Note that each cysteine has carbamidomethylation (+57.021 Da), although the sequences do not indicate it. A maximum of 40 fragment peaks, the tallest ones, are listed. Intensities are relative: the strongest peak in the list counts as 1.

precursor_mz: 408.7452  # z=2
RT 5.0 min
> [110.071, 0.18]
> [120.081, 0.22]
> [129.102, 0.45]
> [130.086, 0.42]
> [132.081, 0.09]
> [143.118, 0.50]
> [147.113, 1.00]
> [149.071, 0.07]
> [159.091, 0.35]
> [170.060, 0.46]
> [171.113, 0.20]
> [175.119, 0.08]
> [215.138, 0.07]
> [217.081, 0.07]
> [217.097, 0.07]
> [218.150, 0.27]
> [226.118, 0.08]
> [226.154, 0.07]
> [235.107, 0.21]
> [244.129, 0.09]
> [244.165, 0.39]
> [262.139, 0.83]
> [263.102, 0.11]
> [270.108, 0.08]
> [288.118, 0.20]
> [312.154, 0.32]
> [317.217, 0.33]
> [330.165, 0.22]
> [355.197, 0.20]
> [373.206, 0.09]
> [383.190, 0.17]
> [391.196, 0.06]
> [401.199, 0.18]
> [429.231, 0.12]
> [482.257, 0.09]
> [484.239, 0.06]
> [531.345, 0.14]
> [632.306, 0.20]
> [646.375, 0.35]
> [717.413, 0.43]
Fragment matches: 147.113 y1 | 218.150 y2 | 317.217 y3 | 531.345 y5 | 646.375 y6 | 717.413 y7 | 171.113 b2 | 129.102 y1-H2O | 130.086 y1-NH3 | 482.257 b5-H2O | 143.118 a2 | 270.108 ADT-H2O internal | 288.118 ADT internal | 312.154 DTI-H2O internal | 330.165 DTI internal | 401.199 ADTI internal | 429.231 DTIV internal
Suggested sequence: VADTIVAK 99%
Modifications: none
Formula: C36H65N9O12
Error: +0.7 ppm
Bonds covered: 6 of 7
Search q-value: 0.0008
Precursor neutral mass: 815.476 Da
Stretches of unproven order: T4-I5

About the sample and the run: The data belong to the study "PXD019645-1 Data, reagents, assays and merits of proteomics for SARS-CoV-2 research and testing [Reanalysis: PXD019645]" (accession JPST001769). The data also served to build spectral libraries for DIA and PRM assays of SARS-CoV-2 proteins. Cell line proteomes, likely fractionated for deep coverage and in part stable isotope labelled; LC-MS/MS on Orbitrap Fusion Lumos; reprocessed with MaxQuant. Digested with trypsin. What were the spectra measured on? Orbitrap Fusion Lumos.